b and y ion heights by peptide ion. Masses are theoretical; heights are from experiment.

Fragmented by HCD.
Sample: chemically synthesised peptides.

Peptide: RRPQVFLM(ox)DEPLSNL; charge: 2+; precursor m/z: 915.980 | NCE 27
<peaks>
<p m="246.14" h="8"/> = y2
<p m="313.21" h="18"/> = b2
<p m="333.18" h="9"/> = y3
<p m="543.31" h="53"/> = y5
<p m="580.31" h="83"/> = b9 2+
<p m="644.83" h="55"/> = b10 2+
<p m="672.36" h="100"/> = y6
<p m="749.90" h="8"/> = b12 2+
<p m="850.43" h="29"/> = b14 2+
<p m="1159.60" h="89"/> = b9
<p m="1518.75" h="10"/> = y13
</peaks>

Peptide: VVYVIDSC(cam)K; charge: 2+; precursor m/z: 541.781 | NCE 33
<peaks>
<p m="147.11" h="9"/> = y1
<p m="199.14" h="66"/> = b2
<p m="307.14" h="34"/> = y2
<p m="311.65" h="1"/> = y5 2+
<p m="361.18" h="1"/> = y6 2+
<p m="362.21" h="25"/> = b3
<p m="394.18" h="62"/> = y3
<p m="442.71" h="1"/> = y7 2+
<p m="461.28" h="2"/> = b4
<p m="492.25" h="1"/> = y8 2+
<p m="509.20" h="60"/> = y4
<p m="574.36" h="1"/> = b5
<p m="622.29" h="100"/> = y5
<p m="721.35" h="45"/> = y6
<p m="884.42" h="97"/> = y7
<p m="983.49" h="9"/> = y8
</peaks>

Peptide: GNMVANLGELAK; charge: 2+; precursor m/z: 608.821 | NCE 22
<peaks>
<p m="147.11" h="7"/> = y1
<p m="172.07" h="22"/> = b2
<p m="218.15" h="5"/> = y2
<p m="303.11" h="42"/> = b3
<p m="331.23" h="4"/> = y3
<p m="402.18" h="24"/> = b4
<p m="457.77" h="2"/> = y9 2+
<p m="460.28" h="4"/> = y4
<p m="473.22" h="6"/> = b5
<p m="517.30" h="23"/> = y5
<p m="523.29" h="18"/> = y10 2+
<p m="580.31" h="1"/> = y11 2+
<p m="587.26" h="1"/> = b6
<p m="630.38" h="9"/> = y6
<p m="700.34" h="4"/> = b7
<p m="744.43" h="27"/> = y7
<p m="757.37" h="1"/> = b8
<p m="815.46" h="100"/> = y8
<p m="886.41" h="1"/> = b9
<p m="914.53" h="43"/> = y9
<p m="999.49" h="2"/> = b10
<p m="1045.57" h="12"/> = y10
<p m="1070.53" h="3"/> = b11
</peaks>

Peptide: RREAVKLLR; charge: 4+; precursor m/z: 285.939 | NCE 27
<peaks>
<p m="157.11" h="6"/> = b2 2+
<p m="175.12" h="40"/> = y1
<p m="201.15" h="3"/> = y3 2+
<p m="221.63" h="29"/> = b3 2+
<p m="257.15" h="37"/> = b4 2+
<p m="285.18" h="13"/> = b7 3+
<p m="288.20" h="100"/> = y2
<p m="306.68" h="20"/> = b5 2+
<p m="370.73" h="65"/> = b6 2+
<p m="401.29" h="48"/> = y3
<p m="513.29" h="5"/> = b4
<p m="529.38" h="5"/> = y4
<p m="612.36" h="3"/> = b5
</peaks>

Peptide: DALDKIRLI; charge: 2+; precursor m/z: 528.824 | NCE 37
<peaks>
<p m="132.10" h="2"/> = y1
<p m="187.07" h="33"/> = b2
<p m="245.19" h="2"/> = y2
<p m="300.16" h="5"/> = b3
<p m="321.74" h="7"/> = y5 2+
<p m="379.25" h="14"/> = y6 2+
<p m="401.29" h="18"/> = y3
<p m="406.73" h="8"/> = b7 2+
<p m="415.18" h="2"/> = b4
<p m="435.79" h="13"/> = y7 2+
<p m="463.28" h="2"/> = b8 2+
<p m="471.31" h="8"/> = y8 2+
<p m="514.37" h="40"/> = y4
<p m="543.28" h="1"/> = b5
<p m="642.47" h="58"/> = y5
<p m="656.36" h="1"/> = b6
<p m="757.49" h="100"/> = y6
<p m="812.46" h="2"/> = b7
<p m="870.58" h="26"/> = y7
<p m="941.61" h="1"/> = y8
</peaks>

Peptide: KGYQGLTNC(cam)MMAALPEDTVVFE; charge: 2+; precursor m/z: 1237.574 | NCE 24
<peaks>
<p m="295.13" h="11"/> = y2
<p m="394.20" h="6"/> = y3
<p m="477.25" h="2"/> = b4
<p m="493.27" h="2"/> = y4
<p m="647.35" h="7"/> = b6
<p m="678.30" h="3"/> = b12 2+
<p m="713.82" h="14"/> = b13 2+
<p m="748.40" h="4"/> = b7
<p m="770.36" h="12"/> = b14 2+
<p m="862.44" h="3"/> = b8
<p m="935.44" h="100"/> = y8
<p m="940.92" h="5"/> = b17 2+
<p m="991.44" h="22"/> = b18 2+
<p m="1040.98" h="29"/> = b19 2+
<p m="1048.52" h="20"/> = y9
<p m="1090.51" h="53"/> = b20 2+
<p m="1119.56" h="5"/> = y10
<p m="1153.51" h="8"/> = b10
<p m="1164.05" h="17"/> = b21 2+
<p m="1284.55" h="8"/> = b11
<p m="1355.59" h="9"/> = b12
<p m="1426.63" h="14"/> = b13
<p m="1539.71" h="37"/> = b14
</peaks>

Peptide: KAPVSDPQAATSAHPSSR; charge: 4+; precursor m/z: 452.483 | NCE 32
<peaks>
<p m="175.12" h="4"/> = y1
<p m="198.63" h="1"/> = b4 2+
<p m="200.14" h="4"/> = b2
<p m="223.62" h="5"/> = y4 2+
<p m="262.15" h="1"/> = y2
<p m="292.15" h="15"/> = y5 2+
<p m="297.19" h="2"/> = b3
<p m="327.67" h="4"/> = y6 2+
<p m="348.19" h="3"/> = b7 2+
<p m="349.18" h="6"/> = y3
<p m="371.19" h="12"/> = y7 2+
<p m="396.26" h="7"/> = b4
<p m="403.87" h="17"/> = y12 3+
<p m="412.22" h="2"/> = b8 2+
<p m="421.71" h="25"/> = y8 2+
<p m="446.24" h="100"/> = y4
<p m="447.74" h="1"/> = b9 2+
<p m="457.23" h="25"/> = y9 2+
<p m="471.22" h="2"/> = y14 3+
<p m="483.29" h="4"/> = b5
<p m="492.75" h="43"/> = y10 2+
<p m="556.78" h="3"/> = y11 2+
<p m="583.29" h="25"/> = y5
<p m="598.32" h="55"/> = b6
<p m="605.30" h="6"/> = y12 2+
<p m="654.33" h="12"/> = y6
<p m="695.37" h="3"/> = b7
<p m="706.33" h="1"/> = y14 2+
<p m="741.36" h="17"/> = y7
<p m="823.43" h="5"/> = b8
<p m="842.41" h="11"/> = y8
<p m="913.45" h="5"/> = y9
<p m="984.49" h="5"/> = y10
<p m="1112.54" h="1"/> = y11
</peaks>

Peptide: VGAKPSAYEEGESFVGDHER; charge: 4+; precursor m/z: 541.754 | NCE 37
<peaks>
<p m="157.10" h="11"/> = b2
<p m="175.12" h="26"/> = y1
<p m="221.11" h="3"/> = y3 2+
<p m="228.13" h="4"/> = b3
<p m="238.12" h="9"/> = y6 3+
<p m="278.63" h="3"/> = y4 2+
<p m="304.16" h="8"/> = y2
<p m="307.14" h="13"/> = y5 2+
<p m="356.23" h="4"/> = b4
<p m="356.67" h="17"/> = y6 2+
<p m="430.21" h="7"/> = y7 2+
<p m="441.22" h="57"/> = y3
<p m="473.72" h="12"/> = y8 2+
<p m="538.24" h="3"/> = y9 2+
<p m="556.25" h="9"/> = y4
<p m="566.75" h="10"/> = y10 2+
<p m="611.35" h="48"/> = b7
<p m="613.27" h="100"/> = y5
<p m="631.28" h="5"/> = y11 2+
<p m="712.34" h="55"/> = y6
<p m="774.41" h="21"/> = b8
<p m="859.41" h="22"/> = y7
<p m="903.46" h="8"/> = b9
<p m="904.89" h="3"/> = y16 2+
<p m="946.44" h="30"/> = y8
<p m="1075.48" h="3"/> = y9
<p m="1132.50" h="10"/> = y10
<p m="1390.59" h="3"/> = y12
</peaks>

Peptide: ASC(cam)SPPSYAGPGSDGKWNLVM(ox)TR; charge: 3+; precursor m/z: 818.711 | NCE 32
<peaks>
<p m="159.08" h="14"/> = b2
<p m="175.12" h="3"/> = y1
<p m="276.17" h="4"/> = y2
<p m="319.11" h="9"/> = b3
<p m="406.14" h="7"/> = b4
<p m="423.20" h="7"/> = y3
<p m="468.24" h="1"/> = y7 2+
<p m="503.19" h="2"/> = b5
<p m="522.27" h="9"/> = y4
<p m="532.29" h="1"/> = y8 2+
<p m="560.80" h="8"/> = y9 2+
<p m="618.31" h="1"/> = y10 2+
<p m="635.35" h="6"/> = y5
<p m="661.83" h="1"/> = y11 2+
<p m="690.34" h="1"/> = y12 2+
<p m="738.87" h="11"/> = y13 2+
<p m="749.40" h="12"/> = y6
<p m="767.38" h="20"/> = y14 2+
<p m="802.90" h="16"/> = y15 2+
<p m="850.34" h="2"/> = b8
<p m="884.43" h="9"/> = y16 2+
<p m="927.94" h="9"/> = y17 2+
<p m="935.48" h="16"/> = y7
<p m="976.47" h="41"/> = y18 2+
<p m="1025.00" h="100"/> = y19 2+
<p m="1063.57" h="1"/> = y8
<p m="1068.51" h="19"/> = y20 2+
<p m="1120.59" h="9"/> = y9
<p m="1148.53" h="2"/> = y21 2+
<p m="1235.62" h="2"/> = y10
<p m="1322.65" h="1"/> = y11
<p m="1379.67" h="1"/> = y12
<p m="1476.73" h="5"/> = y13
<p m="1533.75" h="6"/> = y14
<p m="1604.78" h="2"/> = y15
<p m="1951.93" h="1"/> = y18
</peaks>

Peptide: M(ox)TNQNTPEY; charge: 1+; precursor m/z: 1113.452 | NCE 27
<peaks>
<p m="249.09" h="21"/> = b2
<p m="311.12" h="2"/> = y2
<p m="363.13" h="11"/> = b3
<p m="408.18" h="44"/> = y3
<p m="491.19" h="52"/> = b4
<p m="509.22" h="20"/> = y4
<p m="605.23" h="47"/> = b5
<p m="623.27" h="2"/> = y5
<p m="706.28" h="100"/> = b6
<p m="751.33" h="4"/> = y6
<p m="803.34" h="2"/> = b7
<p m="865.37" h="2"/> = y7
<p m="932.38" h="6"/> = b8
</peaks>

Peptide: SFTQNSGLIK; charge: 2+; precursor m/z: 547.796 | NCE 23
<peaks>
<p m="147.11" h="13"/> = y1
<p m="235.11" h="40"/> = b2
<p m="260.20" h="7"/> = y2
<p m="336.16" h="11"/> = b3
<p m="373.28" h="1"/> = y3
<p m="380.22" h="3"/> = y7 2+
<p m="430.30" h="5"/> = y4
<p m="430.75" h="68"/> = y8 2+
<p m="464.21" h="1"/> = b4
<p m="504.28" h="11"/> = y9 2+
<p m="517.33" h="8"/> = y5
<p m="578.26" h="3"/> = b5
<p m="631.38" h="28"/> = y6
<p m="665.29" h="1"/> = b6
<p m="722.31" h="1"/> = b7
<p m="759.44" h="29"/> = y7
<p m="835.39" h="2"/> = b8
<p m="860.48" h="100"/> = y8
<p m="948.48" h="3"/> = b9
</peaks>

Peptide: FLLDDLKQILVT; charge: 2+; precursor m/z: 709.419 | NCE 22
<peaks>
<p m="120.07" h="6"/> = y1
<p m="219.13" h="46"/> = y2
<p m="261.16" h="48"/> = b2
<p m="332.22" h="6"/> = y3
<p m="374.24" h="18"/> = b3
<p m="487.27" h="4"/> = b8 2+
<p m="489.27" h="3"/> = b4
<p m="543.81" h="41"/> = b9 2+
<p m="579.34" h="37"/> = y10 2+
<p m="600.36" h="100"/> = b10 2+
<p m="604.30" h="12"/> = b5
<p m="635.88" h="23"/> = y11 2+
<p m="649.89" h="85"/> = b11 2+
<p m="701.46" h="5"/> = y6
<p m="717.38" h="11"/> = b6
<p m="814.54" h="6"/> = y7
<p m="845.48" h="4"/> = b7
<p m="929.57" h="3"/> = y8
<p m="973.54" h="12"/> = b8
<p m="1044.59" h="34"/> = y9
<p m="1086.62" h="45"/> = b9
<p m="1157.68" h="33"/> = y10
<p m="1199.70" h="79"/> = b10
<p m="1298.77" h="7"/> = b11
</peaks>

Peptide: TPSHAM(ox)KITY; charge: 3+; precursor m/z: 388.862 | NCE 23
<peaks>
<p m="182.08" h="17"/> = y1
<p m="199.11" h="2"/> = b2
<p m="212.10" h="1"/> = b4 2+
<p m="247.62" h="1"/> = b5 2+
<p m="283.13" h="6"/> = y2
<p m="371.69" h="2"/> = y6 2+
<p m="385.19" h="1"/> = b7 2+
<p m="396.21" h="1"/> = y3
<p m="423.20" h="1"/> = b4
<p m="440.22" h="5"/> = y7 2+
<p m="441.73" h="10"/> = b8 2+
<p m="483.74" h="22"/> = y8 2+
<p m="492.25" h="12"/> = b9 2+
<p m="524.31" h="1"/> = y4
<p m="532.27" h="100"/> = y9 2+
<p m="671.34" h="1"/> = y5
<p m="742.38" h="3"/> = y6
<p m="769.37" h="1"/> = b7
<p m="879.44" h="1"/> = y7
<p m="882.45" h="1"/> = b8
<p m="966.47" h="1"/> = y8
</peaks>